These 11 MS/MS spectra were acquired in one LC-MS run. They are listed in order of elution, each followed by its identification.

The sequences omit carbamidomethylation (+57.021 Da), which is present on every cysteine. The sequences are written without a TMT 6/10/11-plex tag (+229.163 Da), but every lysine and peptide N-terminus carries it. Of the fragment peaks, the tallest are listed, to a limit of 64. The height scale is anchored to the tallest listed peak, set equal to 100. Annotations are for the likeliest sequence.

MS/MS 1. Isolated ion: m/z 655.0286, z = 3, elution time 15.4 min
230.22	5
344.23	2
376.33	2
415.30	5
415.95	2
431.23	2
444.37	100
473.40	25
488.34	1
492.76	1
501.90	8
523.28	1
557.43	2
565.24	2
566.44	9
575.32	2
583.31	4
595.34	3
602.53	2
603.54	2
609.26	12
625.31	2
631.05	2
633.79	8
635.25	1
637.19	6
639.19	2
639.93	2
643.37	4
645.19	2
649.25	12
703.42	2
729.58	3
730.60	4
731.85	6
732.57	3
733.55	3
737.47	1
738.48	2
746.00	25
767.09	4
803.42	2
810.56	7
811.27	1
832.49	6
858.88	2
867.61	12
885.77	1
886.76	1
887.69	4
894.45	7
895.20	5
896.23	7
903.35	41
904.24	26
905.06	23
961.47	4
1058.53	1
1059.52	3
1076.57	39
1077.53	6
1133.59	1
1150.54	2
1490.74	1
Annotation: 376.33 = y1, 473.40 = y2, 887.69 = y4, 444.37 = y4++, 501.90 = y5++, 566.44 = y6++, 631.05 = y7++, 767.09 = y10++, 810.56 = y11++, 344.23 = b1, 431.23 = b2, 488.34 = b3, 703.42 = b5, 832.49 = b6, 961.47 = b7, 1076.57 = b8, 1133.59 = b9, 1490.74 = b10, 746.00 = b10++, 729.58 = y9-H2O++, 1059.52 = b8-NH3, 649.25 = parent-H2O+++, 1077.53 = b8 isotope
Shortlist:
* NSGSQEEDGKPK, 99%
Protein: Zinc finger CCCH domain-containing protein 8 (ZC3H8, Q8N5P1)

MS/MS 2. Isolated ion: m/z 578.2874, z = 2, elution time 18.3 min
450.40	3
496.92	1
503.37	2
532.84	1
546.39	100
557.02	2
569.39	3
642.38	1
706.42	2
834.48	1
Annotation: 450.40 = y3, 706.42 = b4, 834.48 = b5, 569.39 = parent-H2O++
Shortlist:
* EM[Oxidation]AEQFR, 90%
Protein: FAS-associated factor 1 (FAF1, Q9UNN5)

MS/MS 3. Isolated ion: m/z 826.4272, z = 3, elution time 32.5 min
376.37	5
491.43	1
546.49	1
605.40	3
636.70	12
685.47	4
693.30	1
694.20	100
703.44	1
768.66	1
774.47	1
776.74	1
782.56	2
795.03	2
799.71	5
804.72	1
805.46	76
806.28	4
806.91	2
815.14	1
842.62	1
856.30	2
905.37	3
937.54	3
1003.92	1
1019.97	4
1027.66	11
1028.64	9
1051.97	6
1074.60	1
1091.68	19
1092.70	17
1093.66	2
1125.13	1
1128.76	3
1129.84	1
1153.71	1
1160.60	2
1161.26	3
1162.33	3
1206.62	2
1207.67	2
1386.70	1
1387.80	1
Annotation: 376.37 = y1, 1091.68 = y7, 1206.62 = y8, 605.40 = b3, 636.70 = b7++, 694.20 = b8++, 806.91 = b10++, 1128.76 = a6, 1207.67 = y8 isotope
Shortlist:
* NTCPPKDDPQVM[Oxidation]EDK, 99%
Protein: Proline-rich protein 3 (PRR3, P79522)

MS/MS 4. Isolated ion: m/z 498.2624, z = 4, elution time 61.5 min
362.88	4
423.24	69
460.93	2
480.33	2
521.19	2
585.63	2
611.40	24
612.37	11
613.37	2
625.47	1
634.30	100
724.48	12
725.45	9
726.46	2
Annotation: 521.19 = y6++, 634.30 = y8++, 423.24 = y8+++, 611.40 = b3, 724.48 = b4, 362.88 = b4++, 612.37 = b3 isotope
Shortlist:
* SYMIPENEFHHK, 90%
Protein: THO complex subunit 2 (THOC2, Q8NI27)

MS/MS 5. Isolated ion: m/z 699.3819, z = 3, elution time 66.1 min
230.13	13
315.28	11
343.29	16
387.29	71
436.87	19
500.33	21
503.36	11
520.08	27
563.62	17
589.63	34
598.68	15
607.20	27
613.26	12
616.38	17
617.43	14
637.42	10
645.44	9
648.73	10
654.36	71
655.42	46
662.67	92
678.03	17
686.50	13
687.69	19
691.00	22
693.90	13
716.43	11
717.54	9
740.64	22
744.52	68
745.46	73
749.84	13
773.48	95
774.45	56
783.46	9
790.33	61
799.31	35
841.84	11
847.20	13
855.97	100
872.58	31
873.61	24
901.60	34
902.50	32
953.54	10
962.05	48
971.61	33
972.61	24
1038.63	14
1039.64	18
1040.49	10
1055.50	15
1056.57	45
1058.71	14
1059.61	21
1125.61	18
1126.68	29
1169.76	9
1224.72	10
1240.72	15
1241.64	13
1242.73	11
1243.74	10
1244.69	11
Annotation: 387.29 = y3, 500.33 = y4, 686.50 = y6, 901.60 = y8, 1038.63 = y9, 520.08 = y9++, 1125.61 = y10, 563.62 = y10++, 1224.72 = y11, 847.20 = y16++, 645.44 = b4, 872.58 = b7, 971.61 = b8, 1058.71 = b9, 598.68 = b10++, 799.31 = b14++, 855.97 = b15++, 589.63 = b10-H2O++, 740.64 = b13-H2O++, 745.46 = a6, 662.67 = b11++ or y12++, 773.48 = y7 or b6, 972.61 = b8 isotope
Shortlist:
* SSQIGAVVSHQSSVIPDR, 98%
Protein: Pyridoxine-5'-phosphate oxidase (PNPO, Q9NVS9)

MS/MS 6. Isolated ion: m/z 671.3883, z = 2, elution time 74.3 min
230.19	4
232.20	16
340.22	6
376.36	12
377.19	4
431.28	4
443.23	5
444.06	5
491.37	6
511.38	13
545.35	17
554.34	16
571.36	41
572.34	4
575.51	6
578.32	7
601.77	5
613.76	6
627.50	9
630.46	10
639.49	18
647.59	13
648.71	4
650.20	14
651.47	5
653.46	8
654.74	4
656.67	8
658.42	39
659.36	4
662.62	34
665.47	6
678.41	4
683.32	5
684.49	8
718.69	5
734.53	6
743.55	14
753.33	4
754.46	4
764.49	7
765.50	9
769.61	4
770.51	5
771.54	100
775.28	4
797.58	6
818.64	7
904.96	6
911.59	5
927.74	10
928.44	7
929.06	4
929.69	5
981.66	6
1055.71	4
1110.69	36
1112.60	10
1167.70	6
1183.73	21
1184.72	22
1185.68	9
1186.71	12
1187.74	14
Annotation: 232.20 = y2, 571.36 = y5, 684.49 = y6, 797.58 = y7, 911.59 = y8, 1055.71 = y10, 431.28 = b3, 545.35 = b4, 658.42 = b5, 771.54 = b6, 981.66 = b8, 1110.69 = b9, 1167.70 = b10, 554.34 = y5-NH3, 630.46 = a5, 743.55 = a6, 662.62 = parent-H2O++, 572.34 = y5 isotope, 659.36 = b5 isotope
Shortlist:
* GGSNLIPLEGR, 99%
Protein: Isoform 1 of Exocyst complex component 7 (EXOC7, Q9UPT5-1)

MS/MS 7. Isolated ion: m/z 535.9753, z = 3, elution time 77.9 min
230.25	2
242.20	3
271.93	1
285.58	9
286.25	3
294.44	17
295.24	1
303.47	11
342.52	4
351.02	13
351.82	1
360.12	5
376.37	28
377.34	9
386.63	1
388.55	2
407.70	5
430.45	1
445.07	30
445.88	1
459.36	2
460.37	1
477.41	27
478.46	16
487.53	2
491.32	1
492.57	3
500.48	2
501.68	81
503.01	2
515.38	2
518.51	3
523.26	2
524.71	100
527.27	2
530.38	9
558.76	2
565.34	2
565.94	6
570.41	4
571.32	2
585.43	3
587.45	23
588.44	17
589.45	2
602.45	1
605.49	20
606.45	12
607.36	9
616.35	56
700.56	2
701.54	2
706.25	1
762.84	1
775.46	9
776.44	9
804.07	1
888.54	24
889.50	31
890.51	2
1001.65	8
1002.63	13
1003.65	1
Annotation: 376.37 = y1, 477.41 = y2, 605.49 = y3, 303.47 = y3++, 775.46 = b5, 388.55 = b5++, 888.54 = b6, 445.07 = b6++, 1001.65 = b7, 501.68 = b7++, 587.45 = y3-H2O, 701.54 = y4-NH3, 492.57 = b7-H2O++, 530.38 = parent-H2O+++, 377.34 = y1 isotope
Shortlist:
* TEEADLLQTK, 99%
Protein: Structural maintenance of chromosomes protein 2 (SMC2, O95347)

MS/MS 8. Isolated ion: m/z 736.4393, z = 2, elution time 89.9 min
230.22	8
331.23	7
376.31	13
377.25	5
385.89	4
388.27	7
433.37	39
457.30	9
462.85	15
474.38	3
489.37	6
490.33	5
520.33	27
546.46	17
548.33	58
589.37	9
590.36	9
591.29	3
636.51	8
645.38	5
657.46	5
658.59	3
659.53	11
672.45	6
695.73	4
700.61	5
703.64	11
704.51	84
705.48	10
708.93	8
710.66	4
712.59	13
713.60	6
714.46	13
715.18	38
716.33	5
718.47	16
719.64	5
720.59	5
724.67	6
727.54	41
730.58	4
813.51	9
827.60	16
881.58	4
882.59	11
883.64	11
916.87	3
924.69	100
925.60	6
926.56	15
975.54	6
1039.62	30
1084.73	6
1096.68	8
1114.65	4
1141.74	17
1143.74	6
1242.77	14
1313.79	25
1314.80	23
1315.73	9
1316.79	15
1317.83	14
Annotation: 376.31 = y1, 433.37 = y2, 546.46 = y3, 659.53 = y4, 730.58 = y5, 827.60 = y6, 924.69 = y7, 462.85 = y7++, 1084.73 = y8, 1141.74 = y9, 331.23 = b1, 388.27 = b2, 548.33 = b3, 645.38 = b4, 813.51 = b6, 926.56 = b7, 1039.62 = b8, 1096.68 = b9, 712.59 = y5-H2O, 520.33 = a3, 714.46 = a5, 727.54 = parent-H2O++, 925.60 = y7 isotope
Shortlist:
* TGCPPALLGK, 99%
Protein: Zinc finger protein 217 (ZNF217, O75362)

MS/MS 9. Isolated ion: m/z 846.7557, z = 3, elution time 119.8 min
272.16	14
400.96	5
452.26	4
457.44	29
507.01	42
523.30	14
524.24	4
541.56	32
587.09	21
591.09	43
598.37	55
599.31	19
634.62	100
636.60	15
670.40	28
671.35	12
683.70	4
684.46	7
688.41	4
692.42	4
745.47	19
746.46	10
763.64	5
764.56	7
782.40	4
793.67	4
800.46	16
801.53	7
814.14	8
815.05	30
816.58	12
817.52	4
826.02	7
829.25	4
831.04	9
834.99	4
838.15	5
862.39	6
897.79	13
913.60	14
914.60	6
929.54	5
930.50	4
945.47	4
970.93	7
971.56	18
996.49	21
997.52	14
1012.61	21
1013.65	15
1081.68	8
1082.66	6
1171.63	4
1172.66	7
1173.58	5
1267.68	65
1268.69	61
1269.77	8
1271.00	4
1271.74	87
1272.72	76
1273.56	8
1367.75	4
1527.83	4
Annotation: 272.16 = y2, 598.37 = y5, 745.47 = y6, 816.58 = y7, 945.47 = y8, 1267.68 = y11, 634.62 = y11++, 800.46 = b5, 913.60 = b6, 457.44 = b6++, 1012.61 = b7, 507.01 = b7++, 1172.66 = b8, 587.09 = b8++, 1271.74 = b9, 636.60 = b9++, 897.79 = b14++, 782.40 = b5-H2O, 599.31 = y5 isotope, 746.46 = y6 isotope, 801.53 = b5 isotope, 817.52 = y7 isotope, 914.60 = b6 isotope, 1013.65 = b7 isotope, 1173.58 = b8 isotope, 1268.69 = y11 isotope, 1272.72 = b9 isotope
Shortlist:
* SPEEQLVCVPPQEAFPNDPR, 99%
Protein: Protein TASOR (TASOR, Q9UK61)

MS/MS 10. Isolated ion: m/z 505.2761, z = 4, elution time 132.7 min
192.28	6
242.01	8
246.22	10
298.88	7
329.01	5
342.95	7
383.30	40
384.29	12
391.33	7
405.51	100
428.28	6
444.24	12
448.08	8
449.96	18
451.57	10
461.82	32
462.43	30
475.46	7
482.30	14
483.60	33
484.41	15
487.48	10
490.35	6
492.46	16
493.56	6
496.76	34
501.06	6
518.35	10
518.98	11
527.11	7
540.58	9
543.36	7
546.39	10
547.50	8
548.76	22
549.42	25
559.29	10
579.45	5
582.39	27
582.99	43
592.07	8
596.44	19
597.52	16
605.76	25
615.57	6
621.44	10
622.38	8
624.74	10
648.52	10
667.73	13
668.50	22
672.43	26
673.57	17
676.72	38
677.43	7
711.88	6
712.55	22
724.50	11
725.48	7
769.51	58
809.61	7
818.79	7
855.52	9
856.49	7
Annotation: 246.22 = y2, 383.30 = y3, 192.28 = y3++, 482.30 = y4, 596.44 = y5, 298.88 = y5++, 724.50 = y7, 855.52 = y8, 428.28 = y8++, 492.46 = y9++, 548.76 = y10++, 449.96 = y12+++, 444.24 = b2, 543.36 = b3, 672.43 = b4, 405.51 = b5++, 461.82 = b6++, 518.35 = b7++, 582.39 = b8++, 676.72 = b10++, 711.88 = b11++, 579.45 = y5-NH3, 384.29 = y3 isotope
Shortlist:
* DVVEHLLQMGANVHAR, 99%
Protein: Poly [ADP-ribose] polymerase tankyrase-1 (TNKS, O95271)

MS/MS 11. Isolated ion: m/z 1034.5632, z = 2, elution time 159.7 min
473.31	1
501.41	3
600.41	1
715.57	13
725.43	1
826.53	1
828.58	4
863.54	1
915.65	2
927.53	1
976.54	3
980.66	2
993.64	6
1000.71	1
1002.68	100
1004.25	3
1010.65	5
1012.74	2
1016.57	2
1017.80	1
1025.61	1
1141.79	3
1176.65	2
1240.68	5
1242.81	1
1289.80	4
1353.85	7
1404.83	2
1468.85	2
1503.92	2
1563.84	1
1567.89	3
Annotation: 725.43 = y7, 826.53 = y8, 1240.68 = y12, 1353.85 = y13, 1468.85 = y14, 1567.89 = y15, 501.41 = b3, 715.57 = b5, 828.58 = b6, 915.65 = b7, 1141.79 = b9, 1242.81 = b10, 1010.65 = b8-H2O
Shortlist:
* TGIVDISILTTGM[Oxidation]SATSR, 90%
Protein: DNA replication licensing factor MCM4 (MCM4, P33991)

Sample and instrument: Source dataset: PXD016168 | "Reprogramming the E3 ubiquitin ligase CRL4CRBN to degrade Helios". The biological material was derived from Homo sapiens. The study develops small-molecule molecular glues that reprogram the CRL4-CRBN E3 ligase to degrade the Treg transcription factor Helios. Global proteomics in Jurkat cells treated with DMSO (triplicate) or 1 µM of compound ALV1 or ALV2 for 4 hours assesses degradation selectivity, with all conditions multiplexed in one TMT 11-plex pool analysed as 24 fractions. Experimental condition: run type: fraction series; strain: Jurkat; material: cells; health: T-cell acute lymphoblastic leukemia cell line; time: 4 hours; tmt channels: vehicle (DMSO) x3, ALV1 1 µM, ALV2 1 µM; fraction: 12. Digestion was done with trypsin. Precursors were fragmented using CID; instrument: Orbitrap Fusion Lumos. Fragment tolerance: 0.5 m/z.